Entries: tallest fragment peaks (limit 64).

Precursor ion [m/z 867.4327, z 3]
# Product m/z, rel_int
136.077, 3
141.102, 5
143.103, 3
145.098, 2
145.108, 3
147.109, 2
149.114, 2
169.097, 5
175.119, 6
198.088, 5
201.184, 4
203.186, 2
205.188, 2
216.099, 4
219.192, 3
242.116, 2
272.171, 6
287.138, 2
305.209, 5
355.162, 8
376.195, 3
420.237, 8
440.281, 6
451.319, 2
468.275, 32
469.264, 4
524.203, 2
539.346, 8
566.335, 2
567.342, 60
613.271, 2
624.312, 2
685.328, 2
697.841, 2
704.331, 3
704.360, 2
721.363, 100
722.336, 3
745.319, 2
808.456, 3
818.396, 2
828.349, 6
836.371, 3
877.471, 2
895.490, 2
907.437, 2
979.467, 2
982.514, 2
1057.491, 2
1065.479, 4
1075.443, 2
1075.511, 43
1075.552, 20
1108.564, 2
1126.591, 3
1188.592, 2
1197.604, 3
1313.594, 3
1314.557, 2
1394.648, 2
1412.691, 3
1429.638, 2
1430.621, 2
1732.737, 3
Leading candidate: [iTRAQ8plex]-YVPGSSSGSANTLPAADPFTGSGR (confidence 99%)
Explained intensity: 73% | Backbone bonds with an ion: 14 of 23 | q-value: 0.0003 | Neutral mass: 2599.276 Da
Interpreted peaks: y7 = 721.363, b2 = 567.342, y11 = 1075.511, b1 = 468.275, a2 = 539.346, internal PAAD = 355.162, y1 = 175.119, a1 = 440.281, internal PA = 169.097, internal PA-CO = 141.102, internal NT-H2O = 198.088, internal NT = 216.099, y4 = 376.195, b5 = 808.456, b10 = 1197.604, b9 = 1126.591, imm. Y = 136.077, b12 = 1412.691, y7-NH3 = 704.331, b9-H2O = 1108.564, b6 = 895.490, y12 = 1188.592, y11-H2O = 1057.491, y6 = 624.312, b7 = 982.514, internal ANT = 287.138, internal PGS = 242.116, y9 = 907.437, b6-H2O = 877.471

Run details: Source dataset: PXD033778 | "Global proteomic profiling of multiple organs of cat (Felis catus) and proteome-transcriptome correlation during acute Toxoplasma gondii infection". The analysed material came from Felis catus. Recorded for this sample: time: 7 days post-infection. Proteins were subjected to digestion with trypsin. Acquired on TripleTOF 5600.